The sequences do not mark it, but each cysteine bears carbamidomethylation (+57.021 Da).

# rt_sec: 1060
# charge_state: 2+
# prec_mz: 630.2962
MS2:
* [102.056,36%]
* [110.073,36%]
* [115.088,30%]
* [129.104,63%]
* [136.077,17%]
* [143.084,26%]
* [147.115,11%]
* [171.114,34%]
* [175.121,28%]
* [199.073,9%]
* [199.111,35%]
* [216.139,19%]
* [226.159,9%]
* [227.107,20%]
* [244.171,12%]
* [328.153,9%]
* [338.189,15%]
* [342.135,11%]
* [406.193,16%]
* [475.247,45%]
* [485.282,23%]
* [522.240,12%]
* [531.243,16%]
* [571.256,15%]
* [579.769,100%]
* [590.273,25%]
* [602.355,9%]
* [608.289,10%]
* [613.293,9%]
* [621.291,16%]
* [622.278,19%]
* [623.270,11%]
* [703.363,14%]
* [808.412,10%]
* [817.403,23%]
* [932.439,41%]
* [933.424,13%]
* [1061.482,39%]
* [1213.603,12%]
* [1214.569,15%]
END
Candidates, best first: {"TPEDNLDHYR": "firm"}
Modified residues: none
Elemental formula: C53H78N16O20
Calculated monoisotopic mass: 1258.5578 Da
Error: +15.9 ppm
Cleavages seen: 9 of 9
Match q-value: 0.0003
Source protein: Dipeptidyl peptidase 4 (DPP4, P27487)
Protein positions: 675-684
Organism: Homo sapiens
Measured neutral mass: 1258.578 Da
Peptide ends: one end was not made by the enzyme
Order not shown by the fragments: none
Peak identities: {"579.769": "y_9(2+)", "475.247": "y_3", "932.439": "y_7", "1061.482": "y_8", "110.073": "immonium H", "102.056": "immonium E", "199.111": "b_2", "171.114": "a_2", "175.121": "y_1", "590.273": "y_4", "817.403": "y_6", "227.107": "int(PE)", "136.077": "immonium Y", "531.243": "y_8(2+)", "621.291": "parent-18(2+)", "571.256": "y_9-17(2+)", "338.189": "y_2", "703.363": "y_5", "522.240": "y_8-18(2+)", "342.135": "int(PED)", "328.153": "b_3"}

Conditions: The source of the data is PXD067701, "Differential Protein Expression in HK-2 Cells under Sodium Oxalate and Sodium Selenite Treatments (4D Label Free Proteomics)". Organism: Homo sapiens. Conditions of this sample: strain: HK-2; material: cells; treatment: sodium oxalate. Digested with trypsin. The fragmentation method was HCD, and the measurements were made on Q Exactive.